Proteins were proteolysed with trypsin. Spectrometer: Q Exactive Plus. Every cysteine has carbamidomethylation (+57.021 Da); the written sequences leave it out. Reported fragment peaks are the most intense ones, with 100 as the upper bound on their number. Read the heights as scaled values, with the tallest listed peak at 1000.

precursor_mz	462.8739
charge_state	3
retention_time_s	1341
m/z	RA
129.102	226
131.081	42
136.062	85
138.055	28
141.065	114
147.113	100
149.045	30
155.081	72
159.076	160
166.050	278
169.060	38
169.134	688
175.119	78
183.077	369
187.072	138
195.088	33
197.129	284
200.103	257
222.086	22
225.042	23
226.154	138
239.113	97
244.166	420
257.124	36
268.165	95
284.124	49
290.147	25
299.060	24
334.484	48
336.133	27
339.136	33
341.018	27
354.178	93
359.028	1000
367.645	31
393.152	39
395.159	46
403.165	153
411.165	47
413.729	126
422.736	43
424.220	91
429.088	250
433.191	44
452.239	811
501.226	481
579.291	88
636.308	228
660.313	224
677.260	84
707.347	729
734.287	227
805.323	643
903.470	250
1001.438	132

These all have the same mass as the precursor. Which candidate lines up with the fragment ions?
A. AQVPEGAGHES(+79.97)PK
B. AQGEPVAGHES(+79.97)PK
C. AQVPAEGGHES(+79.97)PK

B
b and y ions with a match: 10 for A, 13 for B and 8 for C.

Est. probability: 99%
Ions assigned: 129.102 -> y1-H2O, 147.113 -> y1, 159.076 -> int(GE-CO), 169.060 -> int(GE-H2O), 169.134 -> int(PV-CO), 183.077 -> b2-NH3, 187.072 -> int(GE), 195.088 -> int(GH), 197.129 -> int(PV), 200.103 -> b2, 226.154 -> y2-H2O, 239.113 -> b3-H2O, 244.166 -> y2, 257.124 -> b3, 268.165 -> int(PVA), 284.124 -> int(GEP), 290.147 -> y5-H3PO4^2+, 339.136 -> y5^2+, 354.178 -> y7-H3PO4^2+, 367.645 -> y6^2+, 393.152 -> y3-H2O, 403.165 -> y7^2+, 411.165 -> y3, 452.239 -> y9-H3PO4^2+, 501.226 -> y9^2+, 579.291 -> y5-H3PO4, 677.260 -> y5, 707.347 -> y7-H3PO4, 734.287 -> y6, 805.323 -> y7, 903.470 -> y9-H3PO4, 1001.438 -> y9